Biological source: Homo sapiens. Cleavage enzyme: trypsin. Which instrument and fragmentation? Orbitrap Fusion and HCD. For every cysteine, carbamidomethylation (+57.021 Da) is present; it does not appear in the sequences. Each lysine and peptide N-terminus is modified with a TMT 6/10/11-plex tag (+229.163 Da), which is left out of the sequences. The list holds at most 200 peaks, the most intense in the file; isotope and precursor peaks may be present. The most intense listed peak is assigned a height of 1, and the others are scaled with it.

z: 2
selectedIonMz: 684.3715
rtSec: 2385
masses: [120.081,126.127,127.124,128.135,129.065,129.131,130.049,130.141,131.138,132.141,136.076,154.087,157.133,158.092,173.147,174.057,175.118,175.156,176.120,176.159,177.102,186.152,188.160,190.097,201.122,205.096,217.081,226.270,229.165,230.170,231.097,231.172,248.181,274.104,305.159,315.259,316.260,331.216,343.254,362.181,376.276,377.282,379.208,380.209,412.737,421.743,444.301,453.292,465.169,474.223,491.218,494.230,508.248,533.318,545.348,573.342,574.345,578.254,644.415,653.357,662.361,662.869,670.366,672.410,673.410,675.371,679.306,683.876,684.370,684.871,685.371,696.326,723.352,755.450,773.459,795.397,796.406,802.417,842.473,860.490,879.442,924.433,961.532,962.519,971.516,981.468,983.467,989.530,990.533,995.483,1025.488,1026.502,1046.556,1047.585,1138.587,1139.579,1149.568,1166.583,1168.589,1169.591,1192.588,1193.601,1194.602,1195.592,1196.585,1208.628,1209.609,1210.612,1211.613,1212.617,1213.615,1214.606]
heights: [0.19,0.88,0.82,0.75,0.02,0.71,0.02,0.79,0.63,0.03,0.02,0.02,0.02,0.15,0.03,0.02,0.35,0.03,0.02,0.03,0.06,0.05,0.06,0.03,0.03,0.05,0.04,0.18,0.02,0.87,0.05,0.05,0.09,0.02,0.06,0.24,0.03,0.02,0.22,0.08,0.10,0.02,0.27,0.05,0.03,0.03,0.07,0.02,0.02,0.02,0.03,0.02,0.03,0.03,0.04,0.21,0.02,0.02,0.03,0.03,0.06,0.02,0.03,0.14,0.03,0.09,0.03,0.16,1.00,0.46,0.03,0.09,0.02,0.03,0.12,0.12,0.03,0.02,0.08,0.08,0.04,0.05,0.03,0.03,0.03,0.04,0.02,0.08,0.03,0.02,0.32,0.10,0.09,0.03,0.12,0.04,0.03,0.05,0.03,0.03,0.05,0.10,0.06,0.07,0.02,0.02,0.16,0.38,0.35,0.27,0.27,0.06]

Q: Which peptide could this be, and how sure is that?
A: ITEVTSEGFR - 99%

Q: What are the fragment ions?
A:
- y1, 175.118
- y3, 379.208
- y4, 508.248
- y6, 696.326
- y7, 795.397
- y8, 924.433
- y9, 1025.488
- b1, 343.254
- b2, 444.301
- b3, 573.342
- b4, 672.410
- b5, 773.459
- b6, 860.490
- b7, 989.530
- b8, 1046.556
- y1-NH3, 158.092
- y2-NH3, 305.159
- y3-NH3, 362.181
- y4-NH3, 491.218
- y5-NH3, 578.254
- y6-NH3, 679.306
- b5-H2O, 755.450
- b6-H2O, 842.473
- b7-H2O, 971.516
- a1, 315.259
- a3, 545.348
- a4, 644.415
- a7, 961.532
- p-H2O++, 675.371
- p++, 684.370
- GF-CO internal, 177.102
- VT internal, 201.122
- GF internal, 205.096
- SE internal, 217.081
- TE internal, 231.097
- SEG internal, 274.104
- imm(F), 120.081
- intact tag, 230.170
- tag reporter, 126.127
- tag reporter, 127.124
- tag reporter, 128.135
- tag reporter, 129.131
- tag reporter, 130.141
- tag reporter, 131.138
- tag reporter iso1, 132.141
- y1 iso1, 176.120
- intact tag iso1, 231.172
- a1 iso1, 316.260
- y3 iso1, 380.209
- b3 iso1, 574.345
- b4 iso1, 673.410
- p++ iso1, 684.871
- p++ iso2, 685.371
- y7 iso1, 796.406
- b7 iso1, 990.533